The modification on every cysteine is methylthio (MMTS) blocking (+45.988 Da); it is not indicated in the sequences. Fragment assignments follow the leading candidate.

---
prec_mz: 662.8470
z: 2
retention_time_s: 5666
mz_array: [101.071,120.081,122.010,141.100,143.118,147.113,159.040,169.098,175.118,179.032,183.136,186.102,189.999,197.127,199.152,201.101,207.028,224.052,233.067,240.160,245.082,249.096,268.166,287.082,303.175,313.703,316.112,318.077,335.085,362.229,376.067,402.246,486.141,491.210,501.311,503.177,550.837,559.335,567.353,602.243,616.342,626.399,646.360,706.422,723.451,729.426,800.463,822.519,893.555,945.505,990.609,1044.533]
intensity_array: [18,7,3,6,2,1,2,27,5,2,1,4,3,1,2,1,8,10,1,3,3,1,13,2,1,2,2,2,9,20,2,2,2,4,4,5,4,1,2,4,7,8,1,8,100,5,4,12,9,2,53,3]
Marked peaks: y1 +R 175.118; y3 +GA 303.175; y6 +PLL 626.399; y6++ 313.703; y7 +P 723.451; y7++ 362.229; y8 +V 822.519; y9 +A 893.555; y10 +P 990.609; b2 +CG 207.028; b3 +Q 335.085; b5 +PA 503.177; b6 +V 602.243; y7-NH3 706.422; a1 122.010; a2 179.032; int PA-CO 141.100; int PA 169.098; int VP 197.127; int PAV 268.166; imm. Q 101.071
Sequence: CGQPAVPPLLGAR (0.99)
Modified residues: only the fixed ones
Elemental formula: C57H97N17O15S2
Calculated monoisotopic mass: 1323.6791 Da
Bond coverage: 8 of 12
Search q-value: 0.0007
Order taken from the database: C1-G2, P8-L10, G11-A12

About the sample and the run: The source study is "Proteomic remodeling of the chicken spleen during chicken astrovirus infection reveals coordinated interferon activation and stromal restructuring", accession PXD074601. Biological source: Gallus gallus. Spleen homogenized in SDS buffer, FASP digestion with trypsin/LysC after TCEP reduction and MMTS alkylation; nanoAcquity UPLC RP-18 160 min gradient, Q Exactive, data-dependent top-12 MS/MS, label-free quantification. The digest was prepared with trypsin. MS/MS acquired on Q Exactive.